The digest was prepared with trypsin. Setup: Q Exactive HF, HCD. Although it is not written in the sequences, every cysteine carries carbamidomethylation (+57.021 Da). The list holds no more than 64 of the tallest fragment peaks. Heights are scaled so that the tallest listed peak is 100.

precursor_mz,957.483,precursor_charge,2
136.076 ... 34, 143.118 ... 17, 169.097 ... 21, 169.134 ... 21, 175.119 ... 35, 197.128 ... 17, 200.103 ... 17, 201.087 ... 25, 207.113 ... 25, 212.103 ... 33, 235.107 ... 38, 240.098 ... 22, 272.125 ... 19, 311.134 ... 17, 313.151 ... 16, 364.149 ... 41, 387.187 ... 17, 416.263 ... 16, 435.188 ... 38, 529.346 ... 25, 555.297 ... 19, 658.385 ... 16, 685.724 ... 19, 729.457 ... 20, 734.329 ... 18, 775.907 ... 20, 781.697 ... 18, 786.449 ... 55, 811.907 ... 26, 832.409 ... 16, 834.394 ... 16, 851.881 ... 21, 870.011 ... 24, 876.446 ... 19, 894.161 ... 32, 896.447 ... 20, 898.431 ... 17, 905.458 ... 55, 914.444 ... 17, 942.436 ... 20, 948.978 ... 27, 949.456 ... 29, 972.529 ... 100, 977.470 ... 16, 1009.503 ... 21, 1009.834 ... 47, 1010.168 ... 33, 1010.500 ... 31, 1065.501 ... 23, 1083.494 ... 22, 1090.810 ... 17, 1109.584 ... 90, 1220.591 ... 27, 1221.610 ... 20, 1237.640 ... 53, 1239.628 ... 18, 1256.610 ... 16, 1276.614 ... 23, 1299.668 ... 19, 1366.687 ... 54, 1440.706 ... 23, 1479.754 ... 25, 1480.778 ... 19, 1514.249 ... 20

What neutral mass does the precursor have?
1912.951 Da, the result of (m/z minus 1.00728) times 2.

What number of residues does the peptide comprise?
Its length is 15 residues.

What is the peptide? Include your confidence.
YAEALEQHWQELQLR - 0.99

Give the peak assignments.
175.119 y1
416.263 y3
529.346 y4
658.385 y5
786.449 y6
972.529 y7
1109.584 y8
555.297 y8²⁺
1237.640 y9
1366.687 y10
1479.754 y11
775.907 y12²⁺
235.107 b2
364.149 b3
435.188 b4
942.436 b8
207.113 a2
948.978 p-NH3²⁺
201.087 int AE
272.125 int AEA
136.076 Imm-Y

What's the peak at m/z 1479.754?
Ion: y11. m/z: 1479.754. Corresponds to the last 11 residues (LEQHWQELQLR), charge 1+.

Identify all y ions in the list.
y1, y3, y4, y5, y6, y7, y8, y9, y10, y11 and y12.

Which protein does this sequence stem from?
Tonsoku-like protein (TONSL, Q96HA7), residues 43 to 57.